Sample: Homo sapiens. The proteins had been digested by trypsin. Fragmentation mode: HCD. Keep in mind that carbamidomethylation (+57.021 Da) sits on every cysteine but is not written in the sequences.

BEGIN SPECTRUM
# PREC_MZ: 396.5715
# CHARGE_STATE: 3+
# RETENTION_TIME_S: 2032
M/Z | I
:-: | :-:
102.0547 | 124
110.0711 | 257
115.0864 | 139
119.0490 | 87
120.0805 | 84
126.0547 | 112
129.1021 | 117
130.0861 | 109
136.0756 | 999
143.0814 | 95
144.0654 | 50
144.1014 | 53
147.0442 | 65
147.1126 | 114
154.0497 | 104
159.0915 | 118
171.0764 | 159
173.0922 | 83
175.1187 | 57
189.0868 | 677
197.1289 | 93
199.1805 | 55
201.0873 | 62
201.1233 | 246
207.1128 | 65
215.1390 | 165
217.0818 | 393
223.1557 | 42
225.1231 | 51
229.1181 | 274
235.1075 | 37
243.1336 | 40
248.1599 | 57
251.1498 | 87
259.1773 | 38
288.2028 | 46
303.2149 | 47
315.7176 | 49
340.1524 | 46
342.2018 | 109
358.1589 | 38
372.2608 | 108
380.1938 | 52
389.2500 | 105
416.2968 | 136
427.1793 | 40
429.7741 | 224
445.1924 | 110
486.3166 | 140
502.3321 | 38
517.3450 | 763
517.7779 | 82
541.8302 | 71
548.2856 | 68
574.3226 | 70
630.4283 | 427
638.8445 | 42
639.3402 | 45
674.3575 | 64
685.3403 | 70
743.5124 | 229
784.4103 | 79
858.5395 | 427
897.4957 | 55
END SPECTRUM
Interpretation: SEIDLLTIRK [high, 99%]
Modified residues: none; Molecular formula: C52H94N14O17; Monoisotopic mass: 1186.6921 Da; Mass error: +0.4 ppm; Source protein: Annexin A10 (ANXA10, Q9UJ72); Location: 278-287; Species: Homo sapiens; Measured neutral mass: 1186.693 Da; Residues the ladder does not order: S1-E2
Fragment annotation:
  147.1126 y1
  303.2149 y2
  416.2968 y3
  517.3450 y4
  259.1773 y4²⁺
  630.4283 y5
  315.7176 y5²⁺
  743.5124 y6
  372.2608 y6²⁺
  858.5395 y7
  429.7741 y7²⁺
  486.3166 y8²⁺
  217.0818 b2
  445.1924 b4
  129.1021 y1-H2O
  130.0861 y1-NH3
  541.8302 y9-H2O²⁺
  427.1793 b4-H2O
  189.0868 a2
  197.1289 int(LT-H2O)
  201.1233 int(ID-CO)
  215.1390 int(LT)
  225.1231 int(EI-H2O)
  229.1181 int(ID)
  243.1336 int(EI)
  340.1524 int(EID-H2O)
  342.2018 int(IDL)
  358.1589 int(EID)
  102.0547 imm E